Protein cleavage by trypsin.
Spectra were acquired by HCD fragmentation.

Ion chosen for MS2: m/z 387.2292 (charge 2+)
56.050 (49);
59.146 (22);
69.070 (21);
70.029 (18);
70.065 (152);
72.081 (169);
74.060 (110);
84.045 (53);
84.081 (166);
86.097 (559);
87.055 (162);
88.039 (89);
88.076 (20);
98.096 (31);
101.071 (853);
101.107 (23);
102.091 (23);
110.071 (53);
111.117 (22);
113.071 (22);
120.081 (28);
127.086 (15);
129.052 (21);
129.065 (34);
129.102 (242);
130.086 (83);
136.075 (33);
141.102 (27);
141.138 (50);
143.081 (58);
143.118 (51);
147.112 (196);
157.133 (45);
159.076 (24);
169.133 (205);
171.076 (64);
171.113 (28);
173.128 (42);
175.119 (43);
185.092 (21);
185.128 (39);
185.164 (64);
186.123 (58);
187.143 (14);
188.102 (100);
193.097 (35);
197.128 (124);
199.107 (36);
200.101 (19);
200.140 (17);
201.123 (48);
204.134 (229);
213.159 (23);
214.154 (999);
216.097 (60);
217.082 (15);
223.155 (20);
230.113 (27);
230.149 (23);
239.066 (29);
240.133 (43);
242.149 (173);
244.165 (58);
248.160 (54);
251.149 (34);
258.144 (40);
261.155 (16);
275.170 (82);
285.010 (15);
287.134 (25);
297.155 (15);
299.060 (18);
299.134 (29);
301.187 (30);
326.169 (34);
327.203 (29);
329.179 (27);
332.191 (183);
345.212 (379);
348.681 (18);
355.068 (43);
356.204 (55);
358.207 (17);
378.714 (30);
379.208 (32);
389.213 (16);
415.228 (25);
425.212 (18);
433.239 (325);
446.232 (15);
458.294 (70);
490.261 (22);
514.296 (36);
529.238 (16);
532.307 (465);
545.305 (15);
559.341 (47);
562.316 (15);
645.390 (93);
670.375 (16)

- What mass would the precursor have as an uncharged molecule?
  With 1.00728 as the proton mass, (m/z − 1.00728) × 2 = 772.444 Da.

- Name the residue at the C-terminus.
  It is lysine (K).

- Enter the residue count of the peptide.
  Peptide length = 8 residues.

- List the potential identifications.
  (cam)-ALVTGAGK 90%

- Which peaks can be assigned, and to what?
  72.081: V immonium
74.060: T immonium
84.081: K-NH3 immonium
86.097: L/I immonium
101.071: a1
101.107: K immonium
129.065: b1
129.102: y1-H2O
130.086: y1-NH3
147.112: y1
159.076: int TG
173.128: int VT-CO
185.164: int LV-CO
186.123: y2-H2O
201.123: int VT
204.134: y2
213.159: int LV
214.154: a2
230.113: int TGA
242.149: b2
258.144: y3-NH3
275.170: y3
287.134: int TGAG
329.179: int VTGA
332.191: y4
378.714: precursor-NH3^2+
415.228: y5-H2O
433.239: y5
514.296: y6-H2O
532.307: y6
645.390: y7

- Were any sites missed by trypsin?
  None.

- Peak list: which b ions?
  b1 and b2.

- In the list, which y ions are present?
  y1, y2, y3, y4, y5, y6 and y7.